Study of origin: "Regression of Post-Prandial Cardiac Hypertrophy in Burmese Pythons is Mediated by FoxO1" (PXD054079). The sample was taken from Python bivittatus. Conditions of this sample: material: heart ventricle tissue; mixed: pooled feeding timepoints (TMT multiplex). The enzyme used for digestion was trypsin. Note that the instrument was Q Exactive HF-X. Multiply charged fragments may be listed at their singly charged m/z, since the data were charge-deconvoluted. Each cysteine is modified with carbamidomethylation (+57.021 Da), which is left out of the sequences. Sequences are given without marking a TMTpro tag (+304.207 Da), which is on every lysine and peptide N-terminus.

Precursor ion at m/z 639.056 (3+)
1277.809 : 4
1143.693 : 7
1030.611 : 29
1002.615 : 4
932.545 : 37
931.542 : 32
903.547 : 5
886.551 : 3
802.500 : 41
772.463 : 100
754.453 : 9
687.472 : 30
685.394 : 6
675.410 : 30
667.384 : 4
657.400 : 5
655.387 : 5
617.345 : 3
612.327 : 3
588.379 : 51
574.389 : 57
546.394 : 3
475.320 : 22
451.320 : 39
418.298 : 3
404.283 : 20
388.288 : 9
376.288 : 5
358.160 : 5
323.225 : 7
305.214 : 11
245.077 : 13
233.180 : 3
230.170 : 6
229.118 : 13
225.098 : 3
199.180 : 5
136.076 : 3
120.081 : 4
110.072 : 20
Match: VAVIDEVIPSHK - near certain
Elemental formula: C75[13C]14H149N17[15N]4O24
Theoretical neutral mass: 1914.1435 Da
Explained intensity: 90%
Backbone bonds with an ion: 11 of 11
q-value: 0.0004
Observed mass: 1914.146 Da
Order not shown by the fragments: none
Assignments:
1277.809 : 4 = ?
1143.693 : 7 = b8
1030.611 : 29 = b7
1002.615 : 4 = a7
932.545 : 37 = b6 isotope
931.542 : 32 = b6
903.547 : 5 = a6
886.551 : 3 = ?
802.500 : 41 = b5
772.463 : 100 = y4
754.453 : 9 = y4-H2O
687.472 : 30 = b4
685.394 : 6 = ?
675.410 : 30 = y3
667.384 : 4 = ?
657.400 : 5 = y3-H2O
655.387 : 5 = ?
617.345 : 3 = ?
612.327 : 3 = ?
588.379 : 51 = y2
574.389 : 57 = b3
546.394 : 3 = a3
475.320 : 22 = b2
451.320 : 39 = y1
418.298 : 3 = ?
404.283 : 20 = b1
388.288 : 9 = ?
376.288 : 5 = a1
358.160 : 5 = internal IDE
323.225 : 7 = ?
305.214 : 11 = whole tag
245.077 : 13 = internal DE
233.180 : 3 = ?
230.170 : 6 = ?
229.118 : 13 = internal ID
225.098 : 3 = internal SH
199.180 : 5 = ?
136.076 : 3 = ?
120.081 : 4 = ?
110.072 : 20 = H immonium